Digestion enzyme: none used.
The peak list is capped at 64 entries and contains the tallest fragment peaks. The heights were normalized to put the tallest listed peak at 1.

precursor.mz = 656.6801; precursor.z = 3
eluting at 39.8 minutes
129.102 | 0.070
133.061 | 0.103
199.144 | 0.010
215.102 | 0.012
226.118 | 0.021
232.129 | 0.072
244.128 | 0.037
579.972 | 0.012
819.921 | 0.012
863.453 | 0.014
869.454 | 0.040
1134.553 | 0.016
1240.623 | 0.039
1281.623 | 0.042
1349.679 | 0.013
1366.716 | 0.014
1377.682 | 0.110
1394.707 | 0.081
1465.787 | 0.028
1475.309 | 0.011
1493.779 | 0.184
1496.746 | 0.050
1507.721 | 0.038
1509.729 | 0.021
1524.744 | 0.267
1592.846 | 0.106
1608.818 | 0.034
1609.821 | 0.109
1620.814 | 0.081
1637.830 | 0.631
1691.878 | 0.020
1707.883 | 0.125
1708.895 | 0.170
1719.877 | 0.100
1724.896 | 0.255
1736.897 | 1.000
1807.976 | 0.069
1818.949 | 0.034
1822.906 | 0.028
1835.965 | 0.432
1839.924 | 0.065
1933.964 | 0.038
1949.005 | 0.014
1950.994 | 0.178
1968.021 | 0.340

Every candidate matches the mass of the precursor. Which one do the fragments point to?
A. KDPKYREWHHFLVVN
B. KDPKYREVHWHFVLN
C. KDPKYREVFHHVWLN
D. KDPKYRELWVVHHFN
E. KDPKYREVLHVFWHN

KDPKYREWHHFLVVN, candidate A.

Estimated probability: 0.99
Labelled peaks: 133.061 = y1; 199.144 = internal VV; 215.102 = y2-NH3; 226.118 = b2-H2O; 232.129 = y2; 244.128 = b2; 1240.623 = b9; 1349.679 = a10; 1377.682 = b10; 1496.746 = a11; 1507.721 = b11-NH3; 1524.744 = b11; 1609.821 = y12-H2O; 1620.814 = b12-NH3; 1637.830 = b12; 1707.883 = y13-NH3; 1708.895 = a13; 1719.877 = b13-NH3; 1724.896 = y13; 1736.897 = b13; 1807.976 = a14; 1818.949 = b14-NH3; 1822.906 = y14-NH3; 1835.965 = b14; 1839.924 = y14; 1968.021 = precursor